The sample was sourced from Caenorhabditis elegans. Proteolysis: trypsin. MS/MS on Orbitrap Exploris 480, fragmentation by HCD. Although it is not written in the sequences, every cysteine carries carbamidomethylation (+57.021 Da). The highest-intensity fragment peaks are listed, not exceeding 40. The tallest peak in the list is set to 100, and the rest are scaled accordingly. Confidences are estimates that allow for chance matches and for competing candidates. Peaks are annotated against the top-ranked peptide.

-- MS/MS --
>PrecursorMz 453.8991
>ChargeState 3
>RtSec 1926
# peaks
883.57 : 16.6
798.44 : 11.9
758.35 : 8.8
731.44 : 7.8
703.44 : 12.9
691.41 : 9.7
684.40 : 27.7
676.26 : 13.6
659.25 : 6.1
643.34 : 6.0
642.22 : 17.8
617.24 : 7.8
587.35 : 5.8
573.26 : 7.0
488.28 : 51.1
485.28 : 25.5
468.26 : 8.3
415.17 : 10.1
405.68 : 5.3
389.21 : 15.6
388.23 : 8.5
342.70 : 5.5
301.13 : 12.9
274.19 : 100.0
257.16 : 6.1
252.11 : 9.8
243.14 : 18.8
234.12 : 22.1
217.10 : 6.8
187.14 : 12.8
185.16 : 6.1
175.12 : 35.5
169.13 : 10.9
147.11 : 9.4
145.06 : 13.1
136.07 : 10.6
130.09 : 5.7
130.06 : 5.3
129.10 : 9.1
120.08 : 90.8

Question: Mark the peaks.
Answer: [(120.08, "immonium F"), (136.07, "immonium Y"), (175.12, "y1"), (234.12, "a2"), (252.11, "int. HN"), (257.16, "y2-NH3"), (274.19, "y2"), (301.13, "int. YH"), (342.70, "y6++"), (389.21, "y3"), (415.17, "int. YHN"), (468.26, "y8++"), (488.28, "y4"), (587.35, "y5"), (659.25, "b5-NH3"), (684.40, "y6"), (798.44, "y7")]

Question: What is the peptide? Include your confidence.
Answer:
  NFYHNPVVDVR - confident, 99%

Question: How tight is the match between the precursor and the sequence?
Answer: Compared with the calculated m/z (453.8983), the error amounts to +1.7 ppm.

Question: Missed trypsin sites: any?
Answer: It has none.